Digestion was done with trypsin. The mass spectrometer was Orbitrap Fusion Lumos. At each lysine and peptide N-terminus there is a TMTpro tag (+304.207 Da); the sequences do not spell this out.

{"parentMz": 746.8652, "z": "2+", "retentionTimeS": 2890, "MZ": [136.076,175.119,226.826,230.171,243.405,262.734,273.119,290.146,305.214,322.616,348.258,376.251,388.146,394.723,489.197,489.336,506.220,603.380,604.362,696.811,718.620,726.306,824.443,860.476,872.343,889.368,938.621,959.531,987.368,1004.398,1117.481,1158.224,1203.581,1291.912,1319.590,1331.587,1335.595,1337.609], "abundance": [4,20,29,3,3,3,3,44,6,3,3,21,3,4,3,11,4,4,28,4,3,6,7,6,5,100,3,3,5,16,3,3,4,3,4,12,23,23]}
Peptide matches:
  AIN(+0.98)YGYTDDR: near certain, 99%
Error: -0.5 ppm | Share of listed intensity explained: 69% | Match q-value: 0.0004 | Observed mass: 1491.716 Da
Annotated peaks: [(175.12, "y1"), (290.15, "y2"), (506.22, "y4"), (726.31, "y6"), (889.37, "y7"), (1004.40, "y8"), (1117.48, "y9"), (376.25, "b1"), (489.34, "b2"), (604.36, "b3"), (824.44, "b5"), (1203.58, "b8"), (273.12, "y2-NH3"), (388.15, "y3-NH3"), (489.20, "y4-NH3"), (872.34, "y7-NH3"), (987.37, "y8-NH3"), (348.26, "a1"), (136.08, "immonium Y"), (305.21, "whole tag")]